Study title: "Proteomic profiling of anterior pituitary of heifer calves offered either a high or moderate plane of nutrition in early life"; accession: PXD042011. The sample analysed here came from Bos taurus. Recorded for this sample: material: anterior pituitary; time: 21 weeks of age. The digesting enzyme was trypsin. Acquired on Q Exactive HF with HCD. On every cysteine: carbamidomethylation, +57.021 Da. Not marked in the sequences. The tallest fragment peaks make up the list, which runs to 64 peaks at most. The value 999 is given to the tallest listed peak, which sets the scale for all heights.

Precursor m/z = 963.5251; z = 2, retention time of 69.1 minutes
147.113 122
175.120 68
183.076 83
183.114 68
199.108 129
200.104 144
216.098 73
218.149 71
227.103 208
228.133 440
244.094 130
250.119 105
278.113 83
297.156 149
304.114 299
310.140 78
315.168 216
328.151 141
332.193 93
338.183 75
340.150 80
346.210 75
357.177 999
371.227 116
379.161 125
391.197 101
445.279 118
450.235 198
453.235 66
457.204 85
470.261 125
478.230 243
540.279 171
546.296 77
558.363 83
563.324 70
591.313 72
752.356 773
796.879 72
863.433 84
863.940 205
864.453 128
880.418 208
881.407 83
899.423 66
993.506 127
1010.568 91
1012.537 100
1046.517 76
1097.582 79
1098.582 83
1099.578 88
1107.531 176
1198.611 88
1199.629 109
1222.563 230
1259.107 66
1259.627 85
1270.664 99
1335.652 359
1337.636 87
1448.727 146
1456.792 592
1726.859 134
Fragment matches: 147.113 y1 +K, 218.149 y2 +A, 346.210 y3 +Q, 445.279 y4 +V, 558.363 y5 +I, 1456.792 y13, 228.133 b2 +IN, 357.177 b3 +E, 470.261 b4 +L, 340.150 b3-NH3, 453.235 b4-NH3, 310.140 internal-PTE-H2O, 328.151 internal-PTE
Candidate: INELPTEETEIVIVQAK (prob. 99%)
PTMs: none
Precursor mass error: -0.0 ppm
Protein match: Bromodomain-containing protein 2 (BRD4, E1BNS3)
Location: 161-177
Order not shown by the fragments: I1-N2, P5-V12